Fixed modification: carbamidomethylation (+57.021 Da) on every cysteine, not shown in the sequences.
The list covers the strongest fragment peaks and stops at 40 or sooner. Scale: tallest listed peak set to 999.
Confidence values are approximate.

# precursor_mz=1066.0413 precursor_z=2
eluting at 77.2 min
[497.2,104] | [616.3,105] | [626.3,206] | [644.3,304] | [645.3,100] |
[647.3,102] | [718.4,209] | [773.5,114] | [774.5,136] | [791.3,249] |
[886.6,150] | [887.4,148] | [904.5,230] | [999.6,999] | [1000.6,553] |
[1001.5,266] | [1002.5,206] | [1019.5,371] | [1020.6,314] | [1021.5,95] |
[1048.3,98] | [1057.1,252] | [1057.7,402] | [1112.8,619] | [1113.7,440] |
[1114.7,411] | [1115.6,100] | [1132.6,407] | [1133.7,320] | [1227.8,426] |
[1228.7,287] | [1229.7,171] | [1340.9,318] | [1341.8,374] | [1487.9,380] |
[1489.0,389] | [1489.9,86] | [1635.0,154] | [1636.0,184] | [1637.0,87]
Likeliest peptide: ETEHFFLDLPALAEELTR
Chance of being right: 99%
Mods: none
Calculated mass: 2130.0633 Da
Error: +2.2 ppm
Intensity explained: 73%
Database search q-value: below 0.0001
Protein match: Methionine--tRNA ligase (metG, U1EWJ4)
Assigned peaks: 647.3 [y5]; 718.4 [y6]; 999.6 [y9]; 1112.8 [y10]; 1227.8 [y11]; 1340.9 [y12]; 1487.9 [y13]; 1635.0 [y14]; 497.2 [b4]; 644.3 [b5]; 791.3 [b6]; 904.5 [b7]; 1019.5 [b8]; 1132.6 [b9]; 626.3 [b5-H2O]; 773.5 [b6-H2O]; 616.3 [a5]; 886.6 [y15^2 or b7-H2O]; 1057.1 [precursor-H2O^2]; 645.3 [b5+i]; 1000.6 [y9+i]; 1113.7 [y10+i]; 1133.7 [b9+i]; 1228.7 [y11+i]; 1489.0 [y13+i]; 1636.0 [y14+i]

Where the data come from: The sample under study is from Cutibacterium granulosum DSM 20700. Protease for the digest: trypsin. Instrument and fragmentation method: Orbitrap Fusion Lumos, CID. Fragments were measured at unit resolution, so match them within 0.5 m/z.